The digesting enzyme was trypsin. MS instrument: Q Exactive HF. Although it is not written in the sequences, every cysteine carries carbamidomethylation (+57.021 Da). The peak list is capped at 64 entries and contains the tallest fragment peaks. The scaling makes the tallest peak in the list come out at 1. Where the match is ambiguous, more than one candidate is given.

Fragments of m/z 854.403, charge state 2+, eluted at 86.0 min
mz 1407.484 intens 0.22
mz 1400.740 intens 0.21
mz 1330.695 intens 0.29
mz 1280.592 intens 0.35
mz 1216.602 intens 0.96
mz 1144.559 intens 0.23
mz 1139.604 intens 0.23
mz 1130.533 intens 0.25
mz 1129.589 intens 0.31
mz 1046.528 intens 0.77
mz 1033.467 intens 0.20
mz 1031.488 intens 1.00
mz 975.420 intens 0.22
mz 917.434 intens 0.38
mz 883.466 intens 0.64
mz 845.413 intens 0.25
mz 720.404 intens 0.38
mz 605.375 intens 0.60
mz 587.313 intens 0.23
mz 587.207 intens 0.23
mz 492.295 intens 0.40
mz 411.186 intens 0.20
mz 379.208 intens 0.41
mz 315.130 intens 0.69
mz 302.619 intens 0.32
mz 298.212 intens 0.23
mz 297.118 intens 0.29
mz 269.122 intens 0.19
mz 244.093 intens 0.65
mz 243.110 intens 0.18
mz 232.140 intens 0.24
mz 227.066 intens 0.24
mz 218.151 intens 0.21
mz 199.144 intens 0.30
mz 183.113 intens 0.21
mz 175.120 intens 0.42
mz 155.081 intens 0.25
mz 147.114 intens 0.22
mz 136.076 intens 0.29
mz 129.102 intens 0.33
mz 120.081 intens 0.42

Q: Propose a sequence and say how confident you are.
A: QDALSM[+15.9949]YYDIIFGR (prob. 0.99)

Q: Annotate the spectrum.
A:
y10-CH4SO 1216.602
y8 1046.528
b3 315.130
b2 244.093
y7 883.466
y5 605.375
imm F 120.081
y1 175.120
y3 379.208
y4 492.295
y6 720.404
y10 1280.592
imm Y 136.076
b3-H2O 297.118
y2 232.140
b2-NH3 227.066
b4-NH3 411.186

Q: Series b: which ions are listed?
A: b2 and b3.

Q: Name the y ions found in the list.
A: y1, y2, y3, y4, y5, y6, y7, y8 and y10.

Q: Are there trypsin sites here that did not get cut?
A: No.